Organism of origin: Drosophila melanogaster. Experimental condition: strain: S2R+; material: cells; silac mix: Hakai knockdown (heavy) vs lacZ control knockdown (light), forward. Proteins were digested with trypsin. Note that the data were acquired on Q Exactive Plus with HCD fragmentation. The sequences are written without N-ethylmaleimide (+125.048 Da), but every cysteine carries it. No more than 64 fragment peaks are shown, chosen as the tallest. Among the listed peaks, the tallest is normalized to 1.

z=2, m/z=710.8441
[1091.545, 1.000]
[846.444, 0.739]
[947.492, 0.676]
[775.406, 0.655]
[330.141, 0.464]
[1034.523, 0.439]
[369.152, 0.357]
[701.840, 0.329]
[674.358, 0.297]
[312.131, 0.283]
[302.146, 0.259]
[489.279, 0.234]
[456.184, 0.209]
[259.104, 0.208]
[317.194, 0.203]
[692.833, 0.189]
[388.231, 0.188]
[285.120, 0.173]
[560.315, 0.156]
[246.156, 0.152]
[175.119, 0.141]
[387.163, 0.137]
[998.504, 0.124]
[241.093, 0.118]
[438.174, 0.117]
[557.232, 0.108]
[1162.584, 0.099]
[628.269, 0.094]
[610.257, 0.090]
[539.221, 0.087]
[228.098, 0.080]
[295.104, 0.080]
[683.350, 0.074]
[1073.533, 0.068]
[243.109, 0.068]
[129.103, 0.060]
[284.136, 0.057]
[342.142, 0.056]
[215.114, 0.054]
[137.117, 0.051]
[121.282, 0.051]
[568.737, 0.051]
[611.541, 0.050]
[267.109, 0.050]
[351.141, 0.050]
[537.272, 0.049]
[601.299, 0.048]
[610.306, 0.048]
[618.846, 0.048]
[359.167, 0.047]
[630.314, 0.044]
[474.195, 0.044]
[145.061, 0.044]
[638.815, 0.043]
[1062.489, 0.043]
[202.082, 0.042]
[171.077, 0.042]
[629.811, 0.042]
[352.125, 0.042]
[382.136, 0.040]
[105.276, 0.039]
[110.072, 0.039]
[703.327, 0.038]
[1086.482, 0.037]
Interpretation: SGGGAGSTATNATAAAR
Probability correct: 99%
Competing matches: none close
Mods: none
Formula: C54H93N21O24
Mass error: +2.4 ppm
Explained intensity: 81%
Backbone bonds with an ion: 15 of 16
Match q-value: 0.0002
Precursor neutral mass: 1419.674 Da
Fragment annotation: 145.061 (b2); 175.119 (y1); 202.082 (b3); 241.093 (b4-H2O); 243.109 (internal GGGA); 246.156 (y2); 259.104 (b4); 302.146 (a5); 312.131 (b5-H2O); 317.194 (y3); 330.141 (b5); 359.167 (a6); 369.152 (b6-H2O); 387.163 (b6); 388.231 (y4); 456.184 (b7-H2O); 474.195 (b7); 489.279 (y5); 537.272 (y12-H2O^2); 557.232 (b8-H2O); 560.315 (y6); 601.299 (y14-H2O^2); 610.306 (y14^2); 628.269 (b9-H2O); 629.811 (y15-H2O^2); 630.314 (y15-H2O^2 13C); 638.815 (y15^2); 674.358 (y7); 701.840 (precursor-H2O^2); 775.406 (y8); 846.444 (y9); 947.492 (y10); 1034.523 (y11); 1073.533 (y12-H2O); 1086.482 (b14-H2O); 1091.545 (y12); 1162.584 (y13)